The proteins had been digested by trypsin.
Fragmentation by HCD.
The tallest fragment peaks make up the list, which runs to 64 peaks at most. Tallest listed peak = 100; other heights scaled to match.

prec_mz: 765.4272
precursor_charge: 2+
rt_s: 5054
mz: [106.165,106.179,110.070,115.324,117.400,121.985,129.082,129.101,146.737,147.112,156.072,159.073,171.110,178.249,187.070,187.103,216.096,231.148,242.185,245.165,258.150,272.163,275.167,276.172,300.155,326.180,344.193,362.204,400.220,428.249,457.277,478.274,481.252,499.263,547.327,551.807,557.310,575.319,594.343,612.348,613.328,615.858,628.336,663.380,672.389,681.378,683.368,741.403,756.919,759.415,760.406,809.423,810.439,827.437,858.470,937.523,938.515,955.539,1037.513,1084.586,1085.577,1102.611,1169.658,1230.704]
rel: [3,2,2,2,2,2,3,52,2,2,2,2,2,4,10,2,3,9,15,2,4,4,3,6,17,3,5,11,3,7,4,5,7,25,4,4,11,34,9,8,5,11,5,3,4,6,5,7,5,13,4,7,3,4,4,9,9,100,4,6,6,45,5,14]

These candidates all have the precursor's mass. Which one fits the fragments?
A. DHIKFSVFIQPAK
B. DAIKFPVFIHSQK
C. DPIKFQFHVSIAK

Option B: DAIKFPVFIHSQK.

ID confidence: 99%
Matched peaks: 110.07 = imm H | 129.10 = y1-H2O | 147.11 = y1 | 187.07 = b2 | 216.10 = internal SQ | 242.19 = internal IK | 258.15 = y2-NH3 | 272.16 = a3 | 275.17 = y2 | 276.17 = internal KF | 300.16 = b3 | 344.19 = y3-H2O | 362.20 = y3 | 428.25 = b4 | 478.27 = y8²⁺ | 481.25 = y4-H2O | 499.26 = y4 | 547.33 = a5 | 551.81 = y9²⁺ | 557.31 = b5-H2O | 575.32 = b5 | 594.34 = y5-H2O | 612.35 = y5 | 615.86 = y10²⁺ | 628.34 = b11²⁺ | 663.38 = y11-H2O²⁺ | 672.39 = y11²⁺ | 683.37 = b12-H2O²⁺ | 741.40 = y6-H2O | 756.92 = precursor-NH3²⁺ | 759.42 = y6 | 858.47 = y7 | 937.52 = y8-H2O | 938.52 = y8-NH3 | 955.54 = y8 | 1084.59 = y9-H2O | 1085.58 = y9-NH3 | 1102.61 = y9 | 1230.70 = y10